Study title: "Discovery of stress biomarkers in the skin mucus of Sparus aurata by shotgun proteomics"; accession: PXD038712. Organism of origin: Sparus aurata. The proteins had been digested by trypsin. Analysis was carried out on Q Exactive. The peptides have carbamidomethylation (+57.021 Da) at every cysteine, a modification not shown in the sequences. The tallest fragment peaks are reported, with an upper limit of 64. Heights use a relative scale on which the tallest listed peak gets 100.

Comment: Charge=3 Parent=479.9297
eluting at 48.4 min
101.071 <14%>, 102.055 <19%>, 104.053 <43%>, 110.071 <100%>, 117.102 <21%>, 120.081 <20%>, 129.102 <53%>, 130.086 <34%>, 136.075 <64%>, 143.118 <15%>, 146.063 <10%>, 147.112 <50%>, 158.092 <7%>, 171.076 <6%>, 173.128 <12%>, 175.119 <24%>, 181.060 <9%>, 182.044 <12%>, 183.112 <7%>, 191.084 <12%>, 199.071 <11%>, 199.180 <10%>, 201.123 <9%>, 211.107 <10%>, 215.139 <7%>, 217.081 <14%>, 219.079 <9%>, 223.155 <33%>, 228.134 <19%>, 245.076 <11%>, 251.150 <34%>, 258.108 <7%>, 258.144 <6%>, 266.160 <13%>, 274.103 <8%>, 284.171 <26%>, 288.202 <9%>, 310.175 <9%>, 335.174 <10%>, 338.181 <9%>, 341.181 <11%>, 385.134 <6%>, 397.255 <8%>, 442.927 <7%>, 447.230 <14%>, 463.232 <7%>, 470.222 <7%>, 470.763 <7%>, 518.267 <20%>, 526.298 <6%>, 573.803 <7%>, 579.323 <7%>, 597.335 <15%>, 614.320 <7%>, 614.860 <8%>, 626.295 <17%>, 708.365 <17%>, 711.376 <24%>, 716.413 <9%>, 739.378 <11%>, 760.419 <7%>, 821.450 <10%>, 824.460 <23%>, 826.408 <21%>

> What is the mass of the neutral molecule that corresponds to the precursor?
From (m/z − 1.00728) × 3 we get 1436.767 Da.

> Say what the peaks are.
- 147.11: y1
- 284.17: y2
- 397.26: y3
- 526.30: y4
- 597.34: y5
- 711.38: y6
- 824.46: y7
- 228.13: b2
- 129.10: y1-H2O
- 130.09: y1-NH3
- 266.16: y2-H2O
- 579.32: y5-H2O
- 211.11: b2-NH3
- 258.14: int SGI
- 274.10: int ESG
- 101.07: immonium Q
- 102.06: immonium E
- 110.07: immonium H

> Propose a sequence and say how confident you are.
VQESGILNAEIHK
Estimated probability: 0.99

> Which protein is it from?
Proteoglycan 4-like (LOC115566136, A0A671XEP0), residues 834 to 846.

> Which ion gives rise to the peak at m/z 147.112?
The peak at m/z 147.112 is assigned to y1, which represents the last residue (K), charge 1+.

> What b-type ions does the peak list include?
b2.